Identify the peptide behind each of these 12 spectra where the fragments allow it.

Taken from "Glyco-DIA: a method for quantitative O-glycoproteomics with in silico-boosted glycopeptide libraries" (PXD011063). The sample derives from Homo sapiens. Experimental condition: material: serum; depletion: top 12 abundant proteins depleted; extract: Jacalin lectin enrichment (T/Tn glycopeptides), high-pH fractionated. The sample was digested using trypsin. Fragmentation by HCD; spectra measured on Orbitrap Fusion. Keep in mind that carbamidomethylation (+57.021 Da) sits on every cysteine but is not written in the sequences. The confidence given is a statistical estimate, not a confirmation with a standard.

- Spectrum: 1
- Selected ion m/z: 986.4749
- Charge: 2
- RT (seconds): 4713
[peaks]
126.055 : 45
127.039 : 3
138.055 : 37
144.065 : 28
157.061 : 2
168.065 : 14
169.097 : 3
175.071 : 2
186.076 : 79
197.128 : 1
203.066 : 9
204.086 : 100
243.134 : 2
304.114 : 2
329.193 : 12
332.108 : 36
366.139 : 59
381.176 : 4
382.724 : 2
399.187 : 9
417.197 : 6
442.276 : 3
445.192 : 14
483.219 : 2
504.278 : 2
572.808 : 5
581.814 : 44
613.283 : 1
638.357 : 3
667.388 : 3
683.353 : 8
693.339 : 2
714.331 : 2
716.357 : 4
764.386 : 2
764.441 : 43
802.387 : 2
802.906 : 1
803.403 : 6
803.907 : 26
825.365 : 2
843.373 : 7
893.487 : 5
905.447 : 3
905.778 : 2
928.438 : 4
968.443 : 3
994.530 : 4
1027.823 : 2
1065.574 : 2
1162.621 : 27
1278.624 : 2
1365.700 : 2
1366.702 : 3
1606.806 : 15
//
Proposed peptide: SDEIPATEPPQLPGR plus O-linked sugar of composition HexNAc1Hex1 (+365.132 Da), site not determined (0.90)
Fragment assignments: ox HexNAc fragment (138.055), ox HexNAc fragment (144.065), ox HexNAc-2H2O (168.065), int(PA) (169.097), a2 (175.071), ox HexNAc-H2O (186.076), b2 (203.066), ox HexNAc (204.086), int(EI) (243.134), a3 (304.114), y3 (329.193), b3 (332.108), ox HexHexNAc (366.139), y7 2+ (382.724), int(PATE) (399.187), a4 (417.197), y4 (442.276), b4 (445.192), y11-H2O 2+ (572.808), y11 2+ (581.814), b6 (613.283), y12 2+ (638.357), y6 (667.388), b7 (714.331), y7 (764.441), Y0 2+ (803.907), b8-H2O (825.365), b8 (843.373), y8 (893.487), Y1 2+ (905.447), y9 (994.530), y10 (1065.574), y11 (1162.621), b12 (1278.624), Y0 (1606.806)

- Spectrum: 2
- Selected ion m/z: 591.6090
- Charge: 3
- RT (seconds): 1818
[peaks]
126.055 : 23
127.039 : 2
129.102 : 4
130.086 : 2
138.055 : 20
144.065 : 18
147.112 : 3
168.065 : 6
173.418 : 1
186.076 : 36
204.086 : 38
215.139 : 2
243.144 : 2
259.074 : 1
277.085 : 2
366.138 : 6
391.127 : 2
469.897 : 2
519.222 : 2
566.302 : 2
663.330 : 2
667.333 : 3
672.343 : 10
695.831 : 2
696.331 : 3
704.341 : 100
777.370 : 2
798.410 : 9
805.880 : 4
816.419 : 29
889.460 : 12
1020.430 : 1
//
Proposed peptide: M[Oxidation]ENKPTSSELQK + O-linked sugar of composition HexNAc1Hex1 (+365.132 Da) (site open) (0.90)
Fragment assignments: y1-H2O (129.102), y1-NH3 (130.086), ox HexNAc fragment (138.055), ox HexNAc fragment (144.065), y1 (147.112), ox HexNAc-2H2O (168.065), ox HexNAc-H2O (186.076), ox HexNAc (204.086), int(NK) (243.144), b2-H2O (259.074), b2 (277.085), ox HexHexNAc (366.138), b3 (391.127), Y0 3+ (469.897), b4 (519.222), y10 2+ (566.302), Y0 2+ (704.341), Y1 2+ (805.880), y8 (889.460), b9 (1020.430)

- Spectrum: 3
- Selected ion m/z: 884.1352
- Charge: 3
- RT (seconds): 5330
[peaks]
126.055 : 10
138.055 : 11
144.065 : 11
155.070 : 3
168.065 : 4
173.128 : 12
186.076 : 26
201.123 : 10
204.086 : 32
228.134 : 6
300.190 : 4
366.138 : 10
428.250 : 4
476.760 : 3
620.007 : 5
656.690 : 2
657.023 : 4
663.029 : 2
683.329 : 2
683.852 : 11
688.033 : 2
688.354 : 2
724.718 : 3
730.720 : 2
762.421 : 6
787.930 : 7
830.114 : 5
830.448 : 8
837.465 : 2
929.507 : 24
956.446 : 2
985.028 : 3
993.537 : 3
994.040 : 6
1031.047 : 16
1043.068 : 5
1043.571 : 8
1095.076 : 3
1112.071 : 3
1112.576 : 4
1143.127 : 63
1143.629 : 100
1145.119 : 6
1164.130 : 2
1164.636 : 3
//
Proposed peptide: no confident match

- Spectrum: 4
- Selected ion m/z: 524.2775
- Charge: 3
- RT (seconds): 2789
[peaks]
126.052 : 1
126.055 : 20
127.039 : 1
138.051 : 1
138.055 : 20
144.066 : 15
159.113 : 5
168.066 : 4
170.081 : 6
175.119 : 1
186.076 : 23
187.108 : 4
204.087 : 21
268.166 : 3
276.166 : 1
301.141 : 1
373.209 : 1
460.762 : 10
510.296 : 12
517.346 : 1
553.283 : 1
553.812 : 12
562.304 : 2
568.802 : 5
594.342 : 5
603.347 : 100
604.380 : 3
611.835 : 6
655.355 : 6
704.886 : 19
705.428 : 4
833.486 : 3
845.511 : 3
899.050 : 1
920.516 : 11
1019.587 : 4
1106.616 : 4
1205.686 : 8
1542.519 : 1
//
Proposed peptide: VSVSQTSKLTR with O-linked sugar of composition HexNAc1Hex1 (+365.132 Da) (unlocalised) (0.90)
Fragment assignments: ox HexNAc fragment (138.055), ox HexNAc fragment (144.066), a2 (159.113), ox HexNAc-2H2O (168.066), y1 (175.119), ox HexNAc-H2O (186.076), b2 (187.108), ox HexNAc (204.087), b3-H2O (268.166), y2 (276.166), b4 (373.209), y8 2+ (460.762), y9 2+ (510.296), y4 (517.346), y10 2+ (553.812), Y0 2+ (603.347), y5 (604.380), Y1 2+ (704.886), y6 (705.428), y7 (833.486), y8 (920.516), y9 (1019.587), y10 (1106.616), Y0 (1205.686)

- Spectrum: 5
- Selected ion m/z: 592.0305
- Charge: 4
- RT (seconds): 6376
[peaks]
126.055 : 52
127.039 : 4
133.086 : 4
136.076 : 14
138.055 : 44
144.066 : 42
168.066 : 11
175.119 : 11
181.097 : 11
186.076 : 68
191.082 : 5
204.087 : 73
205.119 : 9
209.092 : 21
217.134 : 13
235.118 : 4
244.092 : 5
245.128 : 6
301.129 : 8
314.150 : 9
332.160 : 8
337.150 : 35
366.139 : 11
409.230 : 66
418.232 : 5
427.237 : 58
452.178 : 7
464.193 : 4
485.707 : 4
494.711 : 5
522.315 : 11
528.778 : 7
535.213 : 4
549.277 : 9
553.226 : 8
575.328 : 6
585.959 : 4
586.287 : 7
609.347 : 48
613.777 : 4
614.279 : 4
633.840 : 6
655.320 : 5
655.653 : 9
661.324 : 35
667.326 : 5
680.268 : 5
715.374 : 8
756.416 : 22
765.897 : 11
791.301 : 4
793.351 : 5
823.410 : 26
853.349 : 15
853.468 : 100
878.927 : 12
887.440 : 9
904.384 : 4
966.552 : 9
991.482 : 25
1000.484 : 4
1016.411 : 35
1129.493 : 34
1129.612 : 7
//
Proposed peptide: EPQDTYHYLPFSLPHR with O-linked sugar of composition HexNAc1Hex1 (+365.132 Da); the site is not settled (0.90)
Fragment assignments: Y immonium (136.076), ox HexNAc fragment (138.055), ox HexNAc fragment (144.066), ox HexNAc-2H2O (168.066), y1 (175.119), ox HexNAc-H2O (186.076), ox HexNAc (204.087), y3 2+ (205.119), b2-H2O (209.092), int(PF-CO) (217.134), int(PH) (235.118), int(QD) (244.092), int(PF) (245.128), int(YH) (301.129), int(PFS-H2O) (314.150), int(PFS) (332.160), b3-H2O (337.150), ox HexHexNAc (366.139), y3 (409.230), y7-H2O 2+ (418.232), y7 2+ (427.237), b4-H2O (452.178), int(YHY) (464.193), y4 (522.315), y13 3+ (549.277), b5-H2O (553.226), y5 (609.347), b10-H2O 2+ (613.777), b10-H2O 2+ isotope (614.279), y10 2+ (633.840), Y0 3+ (667.326), y11 2+ (715.374), y6 (756.416), y12 2+ (765.897), y13 2+ (823.410), b7-H2O (853.349), y7 (853.468), y14-NH3 2+ (878.927), y14 2+ (887.440), y8 (966.552), Y0 2+ (1000.484), b8-H2O (1016.411), b9-H2O (1129.493), y9 (1129.612)

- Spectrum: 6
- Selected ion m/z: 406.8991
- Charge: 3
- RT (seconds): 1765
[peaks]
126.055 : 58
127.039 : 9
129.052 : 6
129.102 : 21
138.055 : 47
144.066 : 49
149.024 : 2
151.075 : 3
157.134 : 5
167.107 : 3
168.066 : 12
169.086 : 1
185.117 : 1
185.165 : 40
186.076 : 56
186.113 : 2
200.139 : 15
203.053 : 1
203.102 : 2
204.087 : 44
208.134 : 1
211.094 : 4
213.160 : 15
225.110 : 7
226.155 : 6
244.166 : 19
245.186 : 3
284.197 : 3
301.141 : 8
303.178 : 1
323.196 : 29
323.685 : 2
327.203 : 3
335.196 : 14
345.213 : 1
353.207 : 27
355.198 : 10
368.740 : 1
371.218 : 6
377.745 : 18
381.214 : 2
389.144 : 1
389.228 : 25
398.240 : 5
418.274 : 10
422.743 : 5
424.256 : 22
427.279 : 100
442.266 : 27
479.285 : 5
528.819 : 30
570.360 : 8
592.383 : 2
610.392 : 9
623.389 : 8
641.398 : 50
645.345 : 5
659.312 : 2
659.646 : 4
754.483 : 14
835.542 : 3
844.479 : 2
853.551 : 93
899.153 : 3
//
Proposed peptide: VLAKPT[Glycan:O-HexNAc1Hex1]PK (0.90)
Fragment assignments: y1-H2O (129.102), ox HexNAc fragment (138.055), ox HexNAc fragment (144.066), ox HexNAc-2H2O (168.066), a2 (185.165), ox HexNAc-H2O (186.076), int(AK) (200.139), ox HexNAc (204.087), b2 (213.160), y2-H2O (226.155), y2 (244.166), b3 (284.197), y3-H2O (327.203), y3 (345.213), y7-H2O 2+ (368.740), y7 2+ (377.745), int(AKPT) (398.240), y4-H2O (424.256), Y0 2+ (427.279), y4 (442.266), Y1 2+ (528.819), y5 (570.360), b6-H2O (592.383), b6 (610.392), y6-H2O (623.389), y6 (641.398), y7 (754.483), Y0 (853.551)

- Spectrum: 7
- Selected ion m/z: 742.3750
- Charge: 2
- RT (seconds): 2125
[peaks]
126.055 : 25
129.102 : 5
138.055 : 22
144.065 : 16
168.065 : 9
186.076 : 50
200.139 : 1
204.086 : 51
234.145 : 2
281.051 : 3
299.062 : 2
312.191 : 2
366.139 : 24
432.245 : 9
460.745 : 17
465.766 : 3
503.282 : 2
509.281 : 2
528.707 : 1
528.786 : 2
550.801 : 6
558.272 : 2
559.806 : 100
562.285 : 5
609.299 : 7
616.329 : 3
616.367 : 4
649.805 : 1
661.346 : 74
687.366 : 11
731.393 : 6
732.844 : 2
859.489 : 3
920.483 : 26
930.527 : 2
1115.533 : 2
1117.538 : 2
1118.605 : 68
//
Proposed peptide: TSAKDLAPTSK plus O-linked sugar of composition HexNAc1Hex1 (+365.132 Da), site not determined (0.90)
Fragment assignments: y1-H2O (129.102), ox HexNAc fragment (138.055), ox HexNAc fragment (144.065), ox HexNAc-2H2O (168.065), ox HexNAc-H2O (186.076), int(AK) (200.139), ox HexNAc (204.086), y2 (234.145), ox HexHexNAc (366.139), y4 (432.245), y9 2+ (465.766), y5 (503.282), y10 2+ (509.281), Y0 2+ (559.806), b6 (616.329), y6 (616.367), Y1 2+ (661.346), b7 (687.366), y7 (731.393), y8 (859.489), y9 (930.527), Y0 (1118.605)

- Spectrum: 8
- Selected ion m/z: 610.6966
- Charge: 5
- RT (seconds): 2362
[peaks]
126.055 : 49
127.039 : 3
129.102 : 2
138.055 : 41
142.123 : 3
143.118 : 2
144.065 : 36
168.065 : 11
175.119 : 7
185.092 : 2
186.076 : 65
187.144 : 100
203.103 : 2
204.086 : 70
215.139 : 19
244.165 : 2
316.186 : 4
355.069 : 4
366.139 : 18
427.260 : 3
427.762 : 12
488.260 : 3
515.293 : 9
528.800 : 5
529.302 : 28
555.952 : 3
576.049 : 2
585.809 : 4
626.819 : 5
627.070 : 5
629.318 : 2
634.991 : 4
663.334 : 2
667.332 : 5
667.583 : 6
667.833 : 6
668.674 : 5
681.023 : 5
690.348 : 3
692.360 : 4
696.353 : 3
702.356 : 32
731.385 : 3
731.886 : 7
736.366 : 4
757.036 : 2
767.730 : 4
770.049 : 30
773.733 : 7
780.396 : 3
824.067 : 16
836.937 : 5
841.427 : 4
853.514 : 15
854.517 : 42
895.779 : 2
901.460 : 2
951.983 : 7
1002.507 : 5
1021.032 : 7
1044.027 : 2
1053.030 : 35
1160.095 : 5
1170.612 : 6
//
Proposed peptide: TITTTEIM[Oxidation]NKPEETAKPKDR plus O-linked sugar of composition HexNAc2Hex2 (+730.264 Da), site not determined (0.90)
Fragment assignments: ox HexNAc fragment (138.055), ox HexNAc fragment (144.065), ox HexNAc-2H2O (168.065), y1 (175.119), int(TT-H2O) (185.092), ox HexNAc-H2O (186.076), a2 (187.144), int(TT) (203.103), ox HexNAc (204.086), b2 (215.139), b3 (316.186), ox HexHexNAc (366.139), y4 (515.293), y10 2+ (585.809), b6-H2O (629.318), y16 3+ (634.991), y17 3+ (668.674), y18 3+ (702.356), Y0 3+ (773.733), y13 2+ (780.396), y14 2+ (836.937), Y1 3+ (841.427), y15 2+ (901.460), y16 2+ (951.983), y17 2+ (1002.507), y18-CH4SO 2+ (1021.032), y18-H2O 2+ (1044.027), y18 2+ (1053.030), Y0 2+ (1160.095), y10 (1170.612)

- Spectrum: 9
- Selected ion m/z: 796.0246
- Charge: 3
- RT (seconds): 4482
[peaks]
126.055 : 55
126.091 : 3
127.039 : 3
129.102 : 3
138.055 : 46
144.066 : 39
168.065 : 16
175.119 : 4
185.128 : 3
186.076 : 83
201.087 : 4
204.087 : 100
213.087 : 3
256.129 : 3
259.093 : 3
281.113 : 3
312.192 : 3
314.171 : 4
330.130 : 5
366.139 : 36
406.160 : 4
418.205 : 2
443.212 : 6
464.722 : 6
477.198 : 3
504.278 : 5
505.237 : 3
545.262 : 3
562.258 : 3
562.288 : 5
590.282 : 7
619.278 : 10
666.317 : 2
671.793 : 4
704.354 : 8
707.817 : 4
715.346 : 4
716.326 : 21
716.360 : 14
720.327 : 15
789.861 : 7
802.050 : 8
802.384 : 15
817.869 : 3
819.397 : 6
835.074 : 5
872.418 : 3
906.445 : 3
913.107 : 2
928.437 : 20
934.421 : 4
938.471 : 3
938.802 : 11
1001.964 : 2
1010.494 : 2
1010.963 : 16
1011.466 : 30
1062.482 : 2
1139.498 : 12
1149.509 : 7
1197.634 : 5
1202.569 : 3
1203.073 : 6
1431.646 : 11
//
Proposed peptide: LAEEFPGQSQDVTGGSQDR, carrying O-linked sugar of composition HexNAc1Hex1 (+365.132 Da) at an undetermined site (0.90)
Fragment assignments: ox HexNAc fragment (138.055), ox HexNAc fragment (144.066), ox HexNAc-2H2O (168.065), y1 (175.119), b2 (185.128), ox HexNAc-H2O (186.076), int(AE) (201.087), ox HexNAc (204.087), int(EE) (259.093), b3 (314.171), int(AEE) (330.130), ox HexHexNAc (366.139), int(EEF) (406.160), y3 (418.205), b4 (443.212), int(AEEF) (477.198), y4 (505.237), y5 (562.258), a5 (562.288), b5 (590.282), y6 (619.278), y14-NH3 2+ (707.817), y14 2+ (716.326), y7 (720.327), y15 2+ (789.861), y8 (819.397), b8 (872.418), y9 (934.421), Y0 2+ (1010.963), Y0 2+ isotope (1011.466), y10 (1062.482), y11 (1149.509), y14 (1431.646)

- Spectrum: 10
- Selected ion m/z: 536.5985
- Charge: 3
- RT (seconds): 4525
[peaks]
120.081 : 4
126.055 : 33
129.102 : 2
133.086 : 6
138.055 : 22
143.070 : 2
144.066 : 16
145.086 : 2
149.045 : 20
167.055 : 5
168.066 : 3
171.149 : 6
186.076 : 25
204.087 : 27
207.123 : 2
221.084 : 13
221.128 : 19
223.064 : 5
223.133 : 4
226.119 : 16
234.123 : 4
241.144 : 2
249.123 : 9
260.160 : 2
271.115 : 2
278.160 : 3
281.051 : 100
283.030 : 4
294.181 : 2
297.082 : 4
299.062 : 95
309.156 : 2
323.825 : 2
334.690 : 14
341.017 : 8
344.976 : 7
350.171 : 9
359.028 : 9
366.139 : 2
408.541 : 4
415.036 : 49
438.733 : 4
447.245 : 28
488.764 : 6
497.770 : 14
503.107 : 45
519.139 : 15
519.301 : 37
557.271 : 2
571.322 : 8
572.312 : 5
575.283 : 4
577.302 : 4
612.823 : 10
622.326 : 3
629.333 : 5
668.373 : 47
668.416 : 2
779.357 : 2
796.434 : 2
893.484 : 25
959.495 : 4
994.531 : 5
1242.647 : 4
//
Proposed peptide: TFTPQPPGLER plus O-linked sugar of composition HexNAc1Hex1 (+365.132 Da), site not determined (0.90)
Fragment assignments: F immonium (120.081), ox HexNAc fragment (138.055), ox HexNAc fragment (144.066), ox HexNAc-2H2O (168.066), ox HexNAc-H2O (186.076), ox HexNAc (204.087), a2 (221.128), b2 (249.123), y6 2+ (334.690), b3 (350.171), ox HexHexNAc (366.139), y8-NH3 2+ (438.733), y8 2+ (447.245), y9-H2O 2+ (488.764), y9 2+ (497.770), b5-H2O (557.271), y5 (571.322), b5 (575.283), y6 (668.373), y7 (796.434), y8 (893.484), y9 (994.531), Y0 (1242.647)

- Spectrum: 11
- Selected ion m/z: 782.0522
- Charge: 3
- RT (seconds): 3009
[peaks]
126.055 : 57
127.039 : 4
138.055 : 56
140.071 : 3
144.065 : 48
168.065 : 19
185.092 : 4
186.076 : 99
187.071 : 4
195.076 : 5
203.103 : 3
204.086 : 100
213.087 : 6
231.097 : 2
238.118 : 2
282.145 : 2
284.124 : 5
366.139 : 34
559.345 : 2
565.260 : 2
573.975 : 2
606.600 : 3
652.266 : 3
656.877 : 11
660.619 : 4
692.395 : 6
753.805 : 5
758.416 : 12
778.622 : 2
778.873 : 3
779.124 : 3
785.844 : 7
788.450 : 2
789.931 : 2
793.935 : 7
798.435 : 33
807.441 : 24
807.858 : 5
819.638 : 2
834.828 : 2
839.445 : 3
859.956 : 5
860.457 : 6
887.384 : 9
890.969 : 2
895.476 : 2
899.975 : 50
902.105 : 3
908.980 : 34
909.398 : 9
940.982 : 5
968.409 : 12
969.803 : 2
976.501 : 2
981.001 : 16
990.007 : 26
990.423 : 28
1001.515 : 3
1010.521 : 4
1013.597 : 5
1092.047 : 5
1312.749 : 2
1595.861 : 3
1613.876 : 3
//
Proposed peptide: no peptide assigned

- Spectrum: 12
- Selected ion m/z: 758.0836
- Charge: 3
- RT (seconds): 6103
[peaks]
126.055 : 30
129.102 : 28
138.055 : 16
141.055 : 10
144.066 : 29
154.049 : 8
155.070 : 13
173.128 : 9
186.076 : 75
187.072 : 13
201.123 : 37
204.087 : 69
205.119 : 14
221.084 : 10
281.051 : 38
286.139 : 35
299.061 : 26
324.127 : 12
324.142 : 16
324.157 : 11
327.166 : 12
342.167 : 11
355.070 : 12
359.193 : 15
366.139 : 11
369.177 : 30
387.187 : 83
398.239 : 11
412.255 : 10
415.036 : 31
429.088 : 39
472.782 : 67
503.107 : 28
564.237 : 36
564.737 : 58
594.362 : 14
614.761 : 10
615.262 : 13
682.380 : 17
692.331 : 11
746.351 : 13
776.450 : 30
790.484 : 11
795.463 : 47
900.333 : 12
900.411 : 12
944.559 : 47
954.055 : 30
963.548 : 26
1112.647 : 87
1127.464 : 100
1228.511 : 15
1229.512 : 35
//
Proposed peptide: none found